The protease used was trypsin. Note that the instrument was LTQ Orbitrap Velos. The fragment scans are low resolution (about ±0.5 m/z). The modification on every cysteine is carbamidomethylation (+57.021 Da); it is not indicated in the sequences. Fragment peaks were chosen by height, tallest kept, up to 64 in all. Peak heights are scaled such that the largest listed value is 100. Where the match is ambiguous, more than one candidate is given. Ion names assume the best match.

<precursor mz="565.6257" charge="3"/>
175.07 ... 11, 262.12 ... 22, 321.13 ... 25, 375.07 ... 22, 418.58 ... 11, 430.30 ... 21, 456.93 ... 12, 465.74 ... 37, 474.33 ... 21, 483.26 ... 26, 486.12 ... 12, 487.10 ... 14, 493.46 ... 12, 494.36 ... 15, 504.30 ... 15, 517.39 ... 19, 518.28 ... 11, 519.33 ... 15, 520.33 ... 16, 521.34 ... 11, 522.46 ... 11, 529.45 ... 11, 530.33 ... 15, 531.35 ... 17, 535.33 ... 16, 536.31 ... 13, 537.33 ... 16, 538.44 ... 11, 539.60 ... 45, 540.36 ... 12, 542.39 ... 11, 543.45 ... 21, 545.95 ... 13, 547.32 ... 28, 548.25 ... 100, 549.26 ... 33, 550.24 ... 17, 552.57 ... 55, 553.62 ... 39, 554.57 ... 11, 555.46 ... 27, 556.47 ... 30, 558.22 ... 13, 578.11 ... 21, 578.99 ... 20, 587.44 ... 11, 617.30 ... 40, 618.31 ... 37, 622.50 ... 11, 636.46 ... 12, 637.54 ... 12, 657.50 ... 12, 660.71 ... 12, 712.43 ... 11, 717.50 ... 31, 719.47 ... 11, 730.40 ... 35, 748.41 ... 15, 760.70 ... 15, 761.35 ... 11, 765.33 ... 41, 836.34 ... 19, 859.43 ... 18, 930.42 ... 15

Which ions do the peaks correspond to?
175.07 is y1 +R, 262.12 is y2 +S, 375.07 is y3 +L, 504.30 is y4 +E, 618.31 is y5 +N, 765.33 is y6 +F, 836.34 is y7 +A, 483.26 is y8^2+ +E, 719.47 is y12^2+, 617.30 is b6, 730.40 is b7 +I, 859.43 is b8 +E, 430.30 is b8^2+, 930.42 is b9 +A, 465.74 is b9^2+, 660.71 is b12^2+ +FNE, 717.50 is b13^2+ +L, 761.35 is b14^2+ +S, 587.44 is b11-H2O^2+, 539.60 is b10^2+ or y9^2+

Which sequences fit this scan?
IGSPYVIEAFNELSR (prob. 0.99)

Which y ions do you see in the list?
y1, y2, y3, y4, y5, y6, y7, y8 and y12.

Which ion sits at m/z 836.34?
Assignment for m/z 836.34: y7, i.e. the last 7 residues (AFNELSR), charge 1+.

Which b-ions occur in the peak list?
b6, b7, b8, b9, b12, b13 and b14.